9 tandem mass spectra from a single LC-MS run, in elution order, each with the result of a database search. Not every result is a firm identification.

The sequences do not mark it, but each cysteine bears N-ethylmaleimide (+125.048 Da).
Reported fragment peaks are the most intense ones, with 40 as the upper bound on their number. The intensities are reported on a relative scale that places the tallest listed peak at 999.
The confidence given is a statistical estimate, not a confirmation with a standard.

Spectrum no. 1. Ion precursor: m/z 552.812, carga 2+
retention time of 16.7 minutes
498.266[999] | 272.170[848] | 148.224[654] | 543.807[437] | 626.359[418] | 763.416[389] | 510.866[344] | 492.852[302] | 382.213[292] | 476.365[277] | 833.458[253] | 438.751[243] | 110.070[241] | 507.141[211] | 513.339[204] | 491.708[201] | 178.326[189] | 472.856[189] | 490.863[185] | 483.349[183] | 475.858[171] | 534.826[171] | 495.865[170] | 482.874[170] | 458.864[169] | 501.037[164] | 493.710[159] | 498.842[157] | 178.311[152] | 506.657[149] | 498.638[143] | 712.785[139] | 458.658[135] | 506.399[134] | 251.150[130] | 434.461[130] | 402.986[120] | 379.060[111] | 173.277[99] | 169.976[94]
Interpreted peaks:
ion	m/z
y2	272.17
y4	498.27
y5	626.36
y6	763.42
y6++	382.21
y7++	438.75
b7	833.46
precursor-H2O++	543.81
int. LH	251.15
immonium H	110.07
Sequences that fit:
  EVLHKPEPR - confident
Share of listed intensity explained: 43%
Residues whose order the peaks leave open: E1-V2, P6-E7, P8-R9

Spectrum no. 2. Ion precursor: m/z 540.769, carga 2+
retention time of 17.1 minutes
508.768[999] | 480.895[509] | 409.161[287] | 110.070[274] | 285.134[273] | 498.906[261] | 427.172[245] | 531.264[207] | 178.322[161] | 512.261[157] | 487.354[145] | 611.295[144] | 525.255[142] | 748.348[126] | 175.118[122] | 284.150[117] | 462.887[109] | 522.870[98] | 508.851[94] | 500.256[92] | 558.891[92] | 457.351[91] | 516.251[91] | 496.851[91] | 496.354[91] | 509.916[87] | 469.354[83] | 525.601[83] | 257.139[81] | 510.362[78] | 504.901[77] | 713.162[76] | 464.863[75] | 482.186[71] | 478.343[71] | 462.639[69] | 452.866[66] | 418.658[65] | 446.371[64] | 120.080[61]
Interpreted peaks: none
Sequences that fit: unidentified

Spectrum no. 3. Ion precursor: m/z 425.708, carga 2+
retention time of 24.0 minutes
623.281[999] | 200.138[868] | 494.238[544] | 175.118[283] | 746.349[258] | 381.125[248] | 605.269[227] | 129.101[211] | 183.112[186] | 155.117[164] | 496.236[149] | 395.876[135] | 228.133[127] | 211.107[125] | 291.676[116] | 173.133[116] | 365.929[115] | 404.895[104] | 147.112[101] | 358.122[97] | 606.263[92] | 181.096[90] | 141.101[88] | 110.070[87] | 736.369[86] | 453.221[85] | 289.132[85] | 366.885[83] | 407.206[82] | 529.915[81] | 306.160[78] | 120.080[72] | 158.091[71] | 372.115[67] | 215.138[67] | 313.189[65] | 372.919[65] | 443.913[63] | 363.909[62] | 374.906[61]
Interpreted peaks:
ion	m/z
y1	175.12
y2	306.16
y3	407.21
y4	494.24
y5	623.28
y6	736.37
b2	228.13
y1-NH3	158.09
y2-NH3	289.13
y5-H2O	605.27
y5-NH3	606.26
b2-NH3	211.11
a2	200.14
Sequences that fit:
  NLESTMR - confident
Share of listed intensity explained: 55%
Residues whose order the peaks leave open: none

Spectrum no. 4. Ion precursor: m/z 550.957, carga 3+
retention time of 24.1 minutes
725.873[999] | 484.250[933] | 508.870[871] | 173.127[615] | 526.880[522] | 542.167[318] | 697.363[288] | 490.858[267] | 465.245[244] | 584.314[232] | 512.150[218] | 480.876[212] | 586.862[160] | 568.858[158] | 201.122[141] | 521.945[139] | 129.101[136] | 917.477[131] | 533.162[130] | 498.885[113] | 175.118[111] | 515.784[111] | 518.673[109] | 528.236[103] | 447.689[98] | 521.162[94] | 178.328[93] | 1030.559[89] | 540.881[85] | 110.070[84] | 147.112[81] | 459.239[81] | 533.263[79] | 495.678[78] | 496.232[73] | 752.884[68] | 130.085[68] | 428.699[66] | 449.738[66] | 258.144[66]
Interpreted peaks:
ion	m/z
y1	147.11
y10	917.48
y10++	459.24
y11	1030.56
y11++	515.78
y12++	584.31
y14++	697.36
y14+++	465.25
y15++	725.87
y15+++	484.25
y16+++	521.95
b2	201.12
b3	258.14
b16++	752.88
y1-H2O	129.10
y1-NH3	130.09
a2	173.13
immonium H	110.07
Sequences that fit:
  SLGPEHITSRPGGGGTK - probable
Share of listed intensity explained: 53%
Residues whose order the peaks leave open: P4-E5, T8-T16

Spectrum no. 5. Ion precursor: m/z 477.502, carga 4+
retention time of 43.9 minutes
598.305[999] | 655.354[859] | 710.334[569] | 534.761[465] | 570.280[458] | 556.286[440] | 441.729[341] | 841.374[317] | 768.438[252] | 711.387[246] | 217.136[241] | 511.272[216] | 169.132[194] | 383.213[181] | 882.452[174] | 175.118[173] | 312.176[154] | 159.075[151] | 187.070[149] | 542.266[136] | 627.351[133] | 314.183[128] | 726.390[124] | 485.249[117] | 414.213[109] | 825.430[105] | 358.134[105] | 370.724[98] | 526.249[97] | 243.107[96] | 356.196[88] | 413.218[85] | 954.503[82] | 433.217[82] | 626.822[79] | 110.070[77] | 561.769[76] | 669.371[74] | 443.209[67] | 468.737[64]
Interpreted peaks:
ion	m/z
y1	175.12
y2	312.18
y3	383.21
y4	511.27
y5	598.31
y6	711.39
y6++	356.20
y7	825.43
y7++	413.22
y8	882.45
y8++	441.73
y10++	534.76
y11++	570.28
y12++	626.82
b3	414.21
b4	485.25
b5	556.29
b6	655.35
b7	768.44
b9	954.50
y8-NH3++	433.22
y9-NH3++	468.74
y10-NH3++	526.25
y11-NH3++	561.77
int. AD-CO	159.08
int. AD	187.07
int. AGN	243.11
int. DAGN	358.13
immonium H	110.07
Sequences that fit:
  LYHAAVLADAGNISQAHR - confident
Share of listed intensity explained: 76%
Residues whose order the peaks leave open: L1-H3

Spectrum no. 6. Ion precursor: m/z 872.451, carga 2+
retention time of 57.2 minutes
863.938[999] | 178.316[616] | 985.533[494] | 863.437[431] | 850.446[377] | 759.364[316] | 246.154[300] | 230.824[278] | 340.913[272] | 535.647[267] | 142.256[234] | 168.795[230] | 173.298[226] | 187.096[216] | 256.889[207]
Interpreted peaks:
ion	m/z
y2	246.15
y9	985.53
b7	759.36
precursor-H2O++	863.44
precursor-NH3++	863.94
Sequences that fit:
  RGTVTEDVAQAIQEAR - possible

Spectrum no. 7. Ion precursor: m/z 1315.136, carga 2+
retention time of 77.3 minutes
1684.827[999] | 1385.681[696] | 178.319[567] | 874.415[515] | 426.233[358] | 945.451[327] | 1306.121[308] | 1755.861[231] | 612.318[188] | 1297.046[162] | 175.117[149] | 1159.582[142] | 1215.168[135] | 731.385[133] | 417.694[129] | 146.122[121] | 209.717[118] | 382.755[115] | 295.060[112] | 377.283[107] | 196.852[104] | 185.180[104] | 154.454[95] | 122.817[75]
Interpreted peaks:
ion	m/z
y1	175.12
y10	1159.58
y12	1385.68
y15	1684.83
y16	1755.86
b4	426.23
b5	612.32
b7	874.42
b8	945.45
precursor-H2O++	1306.12
Sequences that fit:
  SPLQWFDAPTTPEGVETQYGIHR - probable
Share of listed intensity explained: 65%
Residues whose order the peaks leave open: S1-Q4, F6-D7, P9-T11, P12-E13, G14-H22

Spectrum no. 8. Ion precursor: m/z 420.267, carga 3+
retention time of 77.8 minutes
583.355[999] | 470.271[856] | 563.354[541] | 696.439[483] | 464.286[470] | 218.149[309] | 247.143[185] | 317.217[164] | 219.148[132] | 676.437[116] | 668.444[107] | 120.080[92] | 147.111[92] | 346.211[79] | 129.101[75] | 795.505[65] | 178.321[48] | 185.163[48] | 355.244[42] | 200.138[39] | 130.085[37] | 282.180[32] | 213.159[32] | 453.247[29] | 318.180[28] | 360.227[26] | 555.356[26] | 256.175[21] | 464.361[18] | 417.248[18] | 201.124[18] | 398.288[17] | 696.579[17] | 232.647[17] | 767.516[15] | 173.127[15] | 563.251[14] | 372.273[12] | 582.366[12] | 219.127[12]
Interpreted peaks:
ion	m/z
y1	147.11
y2	218.15
y3	317.22
y4	464.29
y4++	232.65
y5	563.35
y5++	282.18
y6	676.44
b2	256.18
b3	355.24
b4	470.27
b5	583.36
b6	696.44
b7	795.51
y1-H2O	129.10
y1-NH3	130.09
y2-H2O	200.14
y2-NH3	201.12
b2-NH3++	120.08
b4-NH3	453.25
a5	555.36
a6	668.44
a7	767.52
int. LV-CO	185.16
int. LV	213.16
int. VF-CO	219.15
int. VF	247.14
int. FVA	318.18
int. VFV	346.21
int. LVF	360.23
int. VFVA	417.25
Sequences that fit:
  RVVDLLVFVAK - confident
Share of listed intensity explained: 97%
Residues whose order the peaks leave open: R1-V2

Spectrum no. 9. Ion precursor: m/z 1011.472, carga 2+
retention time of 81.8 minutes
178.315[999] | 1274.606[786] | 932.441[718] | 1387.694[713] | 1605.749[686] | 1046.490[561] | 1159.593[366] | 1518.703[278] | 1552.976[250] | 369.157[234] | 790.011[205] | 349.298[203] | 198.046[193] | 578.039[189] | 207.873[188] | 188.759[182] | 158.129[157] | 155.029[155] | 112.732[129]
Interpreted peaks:
ion	m/z
y8	932.44
y9	1046.49
y11	1274.61
y12	1387.69
y13	1518.70
y14	1605.75
Sequences that fit:
  ETSVSMLDINPEMLEEGK - probable
Share of listed intensity explained: 52%
Residues whose order the peaks leave open: E1-V4, D8-I9, P11-K18

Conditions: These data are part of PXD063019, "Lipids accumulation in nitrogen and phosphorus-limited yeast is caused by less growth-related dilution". Species in the dataset: Yarrowia lipolytica and Rhodotorula toruloides. The study tests whether lipid accumulation in nitrogen- or phosphorus-limited oleaginous yeasts comes from higher lipid biosynthetic flux or from less dilution by growth, using 13C-glucose tracing and quantitative proteomics in Rhodotorula toruloides and Yarrowia lipolytica. These runs are label-free, absolute-quantification proteomics of R. toruloides lysate spiked with the UPS2 standard and fractionated by reverse-phase HPLC. Conditions of this sample: strain: IFO0880; material: cells; method: label-free data-dependent acquisition, Orbitrap Fusion Lumos. Digestion of the proteins employed trypsin. MS2 fragmentation method: HCD.